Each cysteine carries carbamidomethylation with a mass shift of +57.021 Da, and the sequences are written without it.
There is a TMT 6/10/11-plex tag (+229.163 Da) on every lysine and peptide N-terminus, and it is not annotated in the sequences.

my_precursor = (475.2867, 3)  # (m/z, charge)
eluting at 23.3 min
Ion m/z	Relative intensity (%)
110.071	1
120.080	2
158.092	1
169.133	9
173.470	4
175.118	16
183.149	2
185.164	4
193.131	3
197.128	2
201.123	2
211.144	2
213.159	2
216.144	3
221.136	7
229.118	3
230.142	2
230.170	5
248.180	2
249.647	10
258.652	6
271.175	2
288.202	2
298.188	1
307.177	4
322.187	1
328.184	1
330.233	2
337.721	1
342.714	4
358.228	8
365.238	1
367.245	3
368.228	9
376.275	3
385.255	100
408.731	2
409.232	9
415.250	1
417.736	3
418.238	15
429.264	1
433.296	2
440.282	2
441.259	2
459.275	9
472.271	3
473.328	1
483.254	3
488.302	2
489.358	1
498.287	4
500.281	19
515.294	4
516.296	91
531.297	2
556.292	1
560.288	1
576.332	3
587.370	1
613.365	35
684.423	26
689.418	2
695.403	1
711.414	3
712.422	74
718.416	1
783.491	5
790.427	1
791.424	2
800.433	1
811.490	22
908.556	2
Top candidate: QTGPVVLDPLR
Estimated probability: 0.99
Formula: C61[13C]4H111N16[15N]O18
Monoisotopic mass: 1422.8398 Da
Matched intensity: 79%
Bonds covered: 9 of 10
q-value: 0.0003
Protein: Hydrolase-like protein (CTHT_0049390, G0SB94)
Precursor neutral mass: 1422.838 Da
Peak assignments: y1 at 175.118, y2 at 288.202, y3 at 385.255, y3 2+ at 193.131, y4 at 500.281, y5 at 613.365, y8 at 908.556, b1 at 358.228, b2 at 459.275, b3 at 516.296, b5 at 712.422, b6 at 811.490, y1-NH3 at 158.092, y2-NH3 at 271.175, y3-H2O at 367.245, y3-NH3 at 368.228, y4-NH3 at 483.254, b3-H2O at 498.287, a1 at 330.233, a3 at 488.302, a5 at 684.423, a6 at 783.491, internal PV-CO at 169.133, internal PL-CO at 183.149, internal VL-CO at 185.164, internal PV at 197.128, internal LD-CO at 201.123, internal PL at 211.144, internal VL at 213.159, internal LD at 229.118, internal VLD at 328.184, intact tag at 230.170

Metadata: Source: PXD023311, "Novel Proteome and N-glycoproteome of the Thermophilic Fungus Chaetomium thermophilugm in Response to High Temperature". The sample under study is from Thermochaetoides thermophila. The study asks how the thermophilic fungus Chaetomium thermophilum adapts to high temperature. Mycelia grown for 3 days at the minimum, optimum and maximum growth temperatures (30, 50 and 55 °C) were compared by TMT-labelled quantitative proteomics and HILIC-enriched N-glycoproteomics. Recorded for this sample: strain: CGMCC 3.17990; material: mycelium; medium: CCM medium; time: 3 days growth; temperature: 30, 50 and 55 °C mixed in one TMT set; fraction: 8. Cleaved with trypsin. The peptide ions were fragmented by HCD; the mass spectrometer was Q Exactive Plus.